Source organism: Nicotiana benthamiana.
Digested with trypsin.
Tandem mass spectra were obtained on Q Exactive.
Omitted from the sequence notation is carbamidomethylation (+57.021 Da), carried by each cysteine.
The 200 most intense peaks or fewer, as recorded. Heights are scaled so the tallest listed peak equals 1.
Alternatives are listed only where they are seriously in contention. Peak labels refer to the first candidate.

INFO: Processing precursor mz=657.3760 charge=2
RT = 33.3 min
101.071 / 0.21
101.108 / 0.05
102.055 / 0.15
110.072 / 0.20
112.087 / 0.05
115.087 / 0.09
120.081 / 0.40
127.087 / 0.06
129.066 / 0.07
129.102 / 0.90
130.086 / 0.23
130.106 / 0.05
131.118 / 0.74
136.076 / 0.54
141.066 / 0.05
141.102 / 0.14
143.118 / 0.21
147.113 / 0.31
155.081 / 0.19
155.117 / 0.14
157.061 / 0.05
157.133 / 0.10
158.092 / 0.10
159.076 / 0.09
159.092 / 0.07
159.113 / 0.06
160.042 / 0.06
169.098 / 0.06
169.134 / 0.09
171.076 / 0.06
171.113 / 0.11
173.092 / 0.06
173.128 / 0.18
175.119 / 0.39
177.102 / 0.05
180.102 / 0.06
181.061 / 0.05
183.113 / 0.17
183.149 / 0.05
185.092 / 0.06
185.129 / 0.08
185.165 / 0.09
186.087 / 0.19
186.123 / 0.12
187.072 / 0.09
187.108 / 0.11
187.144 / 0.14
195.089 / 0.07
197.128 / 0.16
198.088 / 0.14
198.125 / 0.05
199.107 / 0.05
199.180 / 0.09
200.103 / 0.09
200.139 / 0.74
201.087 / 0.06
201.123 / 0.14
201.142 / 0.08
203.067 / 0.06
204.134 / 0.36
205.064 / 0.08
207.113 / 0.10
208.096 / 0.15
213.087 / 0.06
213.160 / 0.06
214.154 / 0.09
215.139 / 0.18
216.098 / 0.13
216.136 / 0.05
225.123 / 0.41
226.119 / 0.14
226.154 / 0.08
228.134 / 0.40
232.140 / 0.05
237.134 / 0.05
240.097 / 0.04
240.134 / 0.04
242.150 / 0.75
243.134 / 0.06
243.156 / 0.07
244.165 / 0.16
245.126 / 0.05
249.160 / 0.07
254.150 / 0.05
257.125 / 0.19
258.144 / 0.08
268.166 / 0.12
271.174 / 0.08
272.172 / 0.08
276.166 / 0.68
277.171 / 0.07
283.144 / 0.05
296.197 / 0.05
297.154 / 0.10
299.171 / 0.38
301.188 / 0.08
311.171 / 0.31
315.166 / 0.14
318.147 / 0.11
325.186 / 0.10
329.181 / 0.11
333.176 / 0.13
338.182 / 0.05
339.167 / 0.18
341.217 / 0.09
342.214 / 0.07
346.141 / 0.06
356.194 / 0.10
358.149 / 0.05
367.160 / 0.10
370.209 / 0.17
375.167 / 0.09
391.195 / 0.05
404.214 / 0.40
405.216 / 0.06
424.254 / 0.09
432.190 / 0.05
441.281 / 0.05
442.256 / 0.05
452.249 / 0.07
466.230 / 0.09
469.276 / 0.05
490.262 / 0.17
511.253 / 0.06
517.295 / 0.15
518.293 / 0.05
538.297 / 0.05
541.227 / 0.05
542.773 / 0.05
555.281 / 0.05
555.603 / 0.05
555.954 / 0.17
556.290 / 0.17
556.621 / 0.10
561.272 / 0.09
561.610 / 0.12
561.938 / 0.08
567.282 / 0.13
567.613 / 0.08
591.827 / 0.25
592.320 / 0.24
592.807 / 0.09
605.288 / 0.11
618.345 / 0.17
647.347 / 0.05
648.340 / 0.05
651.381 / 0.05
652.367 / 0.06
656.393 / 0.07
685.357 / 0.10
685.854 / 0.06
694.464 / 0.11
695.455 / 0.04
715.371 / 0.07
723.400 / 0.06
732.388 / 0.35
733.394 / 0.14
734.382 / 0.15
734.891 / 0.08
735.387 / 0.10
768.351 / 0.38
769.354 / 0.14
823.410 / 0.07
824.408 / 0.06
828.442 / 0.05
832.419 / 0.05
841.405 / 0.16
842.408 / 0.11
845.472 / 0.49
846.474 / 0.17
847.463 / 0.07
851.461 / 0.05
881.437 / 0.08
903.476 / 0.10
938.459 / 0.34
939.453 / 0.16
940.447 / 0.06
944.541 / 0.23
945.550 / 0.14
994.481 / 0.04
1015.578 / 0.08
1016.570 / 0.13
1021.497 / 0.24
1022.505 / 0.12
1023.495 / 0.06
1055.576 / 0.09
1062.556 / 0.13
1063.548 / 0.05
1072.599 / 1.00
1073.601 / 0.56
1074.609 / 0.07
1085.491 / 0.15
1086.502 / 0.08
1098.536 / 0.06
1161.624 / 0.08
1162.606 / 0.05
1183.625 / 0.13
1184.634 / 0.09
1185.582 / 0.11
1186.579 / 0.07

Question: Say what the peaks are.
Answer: 1072.599 is y(11), 129.102 is y(1)-H2O, 242.150 is b(2), 1073.601 is y(11) 13C, 845.472 is y(8), 225.123 is b(2)-NH3, 404.214 is y(4), 299.171 is b(3), 204.134 is y(2), 732.388 is y(7), 311.171 is internal-LNT-H2O, 147.113 is y(1), 591.827 is y(12)-H2O^2+, 592.320 is y(12)-NH3^2+, 944.541 is y(9), 130.086 is y(1)-NH3, 101.071 is imm Q, 257.125 is internal-QGA, 370.209 is b(4), 618.345 is y(6), 846.474 is y(8) 13C, 102.055 is imm E, 517.295 is y(5), 315.166 is y(3)-H2O, 733.394 is y(7) 13C, 945.550 is y(9) 13C, 333.176 is y(3), 1183.625 is y(12)-NH3, 186.123 is y(2)-H2O, 187.108 is y(2)-NH3, 329.181 is internal-LNT, 356.194 is internal-QGAV, 1055.576 is y(11)-NH3, 341.217 is internal-GAVL, 214.154 is a(2), 1184.634 is y(12)-NH3 13C, 1015.578 is y(10), 271.174 is a(3), 1074.609 is y(11) 13C2, 452.249 is b(5)-NH3, 342.214 is a(4), 243.156 is b(2) 13C, 405.216 is y(4) 13C, 828.442 is y(8)-NH3, 101.108 is imm K, 469.276 is b(5), 130.106 is y(1)-H2O 13C, 441.281 is a(5)

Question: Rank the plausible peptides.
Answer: IQGAVLNTIAEGK, 99%
Probable second peptide in the scan: NIM(+15.99)GIYDVDTR, 2+, precursor 656.81. Ions: 175.119 is y(1), 228.134 is b(2), 276.166 is y(2), 375.167 is b(3), 391.195 is y(3), 432.190 is b(4), 490.262 is y(4), 605.288 is y(5), 768.351 is y(6), 881.437 is y(7), 938.459 is y(8), 1085.491 is y(9)